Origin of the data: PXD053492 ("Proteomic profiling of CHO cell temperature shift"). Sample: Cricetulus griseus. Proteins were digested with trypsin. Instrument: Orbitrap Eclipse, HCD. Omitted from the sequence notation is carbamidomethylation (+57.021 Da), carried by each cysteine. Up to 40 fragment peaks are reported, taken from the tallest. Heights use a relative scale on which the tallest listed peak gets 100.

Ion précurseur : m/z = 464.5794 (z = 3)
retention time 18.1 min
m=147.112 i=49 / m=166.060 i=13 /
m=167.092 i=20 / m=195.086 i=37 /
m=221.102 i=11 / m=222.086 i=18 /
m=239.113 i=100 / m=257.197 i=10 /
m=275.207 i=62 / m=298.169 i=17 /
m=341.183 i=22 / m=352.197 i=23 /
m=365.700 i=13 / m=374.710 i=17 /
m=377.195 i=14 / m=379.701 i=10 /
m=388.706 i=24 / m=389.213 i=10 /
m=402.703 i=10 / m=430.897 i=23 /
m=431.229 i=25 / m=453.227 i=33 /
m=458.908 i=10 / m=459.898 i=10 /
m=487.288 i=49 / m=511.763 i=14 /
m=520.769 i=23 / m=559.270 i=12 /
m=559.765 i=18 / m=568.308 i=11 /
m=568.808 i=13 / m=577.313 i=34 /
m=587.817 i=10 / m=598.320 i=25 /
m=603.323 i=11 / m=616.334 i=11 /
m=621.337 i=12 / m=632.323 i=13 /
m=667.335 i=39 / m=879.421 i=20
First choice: THLSLSHEPDKK (prob. 99%)
Modified residues: none | Formula: C60H98N18O20 | Monoisotopic mass: 1390.7205 Da | Precursor error: -2.9 ppm | Intensity explained: 69% | Bond coverage: 8 of 11 | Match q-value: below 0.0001 | Protein match: Monofunctional C1-tetrahydrofolate synthase, mitochondrial (Mthfd1l, G3GU10) | Residues: 907-918 | Neutral mass: 1390.716 Da | Stretches of unproven order: S4-S6, P9-D10
Assignments: 147.112: y1, 221.102: b2-H2O, 239.113: b2, 257.197: y2-H2O, 275.207: y2, 341.183: internal PDK, 352.197: b3, 377.195: y6²⁺, 379.701: b7-H2O²⁺, 388.706: b7²⁺, 430.897: y11³⁺, 431.229: y11³⁺ isotope, 453.227: b8²⁺, 458.908: parent-NH3³⁺, 487.288: y4, 511.763: y9-H2O²⁺, 520.769: y9²⁺, 559.270: b10²⁺, 568.308: y10-H2O²⁺, 568.808: y10-NH3²⁺, 577.313: y10²⁺, 598.320: y5-H2O, 616.334: y5, 621.337: b6-H2O